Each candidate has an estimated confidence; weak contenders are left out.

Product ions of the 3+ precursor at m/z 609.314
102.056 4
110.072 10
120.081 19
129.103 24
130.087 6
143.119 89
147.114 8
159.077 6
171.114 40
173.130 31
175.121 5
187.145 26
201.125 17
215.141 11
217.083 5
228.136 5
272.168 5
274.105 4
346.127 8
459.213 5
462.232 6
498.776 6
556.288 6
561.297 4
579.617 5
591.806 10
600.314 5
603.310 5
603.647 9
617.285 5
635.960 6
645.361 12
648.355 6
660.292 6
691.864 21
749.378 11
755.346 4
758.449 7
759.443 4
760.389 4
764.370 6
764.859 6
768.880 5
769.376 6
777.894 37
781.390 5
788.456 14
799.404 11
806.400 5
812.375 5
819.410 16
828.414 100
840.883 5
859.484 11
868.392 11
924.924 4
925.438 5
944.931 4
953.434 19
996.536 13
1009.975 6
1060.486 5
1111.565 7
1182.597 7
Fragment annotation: y15 2+ (828.414) | a2 (143.119) | b2 (171.114) | y14 2+ (777.894) | internal VT-CO (173.130) | y1-H2O (129.103) | y12 2+ (691.864) | internal VT (201.125) | y15-H2O 2+ (819.410) | y6 (788.456) | y8 (996.536) | y13 2+ (749.378) | y7 (859.484) | Imm-H (110.072) | y10 2+ (591.806) | parent-NH3 3+ (603.647) | y1 (147.114) | y10 (1182.597) | y9 (1111.565) | y1-NH3 (130.087) | internal TG (159.077) | y11 2+ (648.355) | y8 2+ (498.776) | y9 2+ (556.288) | y14-NH3 2+ (769.376) | y14-H2O 2+ (768.880) | b9-H2O (812.375) | parent-H2O 3+ (603.310) | internal TGD (274.105) | Imm-E (102.056)
Proposed peptides:
1. AVTGDSLADHAGWLREK (99%)
Modified residues: none
Formula: C79H124N24O26
Intensity explained: 68%
Cleavages seen: 11 of 16
Protein: Peroxiredoxin (C3Y92_03355, A0A4P6HKD5)
Residues: 57-73
Residues whose order the peaks leave open: A1-V2, G12-E16
Likely co-fragmented peptide: TDELIAVGAEAK, charge 2, m/z 608.83; its peaks: b2 (217.083) | b3 (346.127) | b4 (459.213) | y7 (645.361) | y8 (758.449)

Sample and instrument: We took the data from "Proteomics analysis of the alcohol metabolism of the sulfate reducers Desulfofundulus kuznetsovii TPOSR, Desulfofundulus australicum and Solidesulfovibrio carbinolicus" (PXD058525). Sample details: material: cells; genotype: wild type; treatment: electron donor: methanol; dose: 20 mM; medium: sulfate basal medium with cobalt and vitamin B12; time: mid-exponential phase. Peptides were generated by digestion with trypsin. Precursors were fragmented using HCD; instrument: Orbitrap Exploris 480.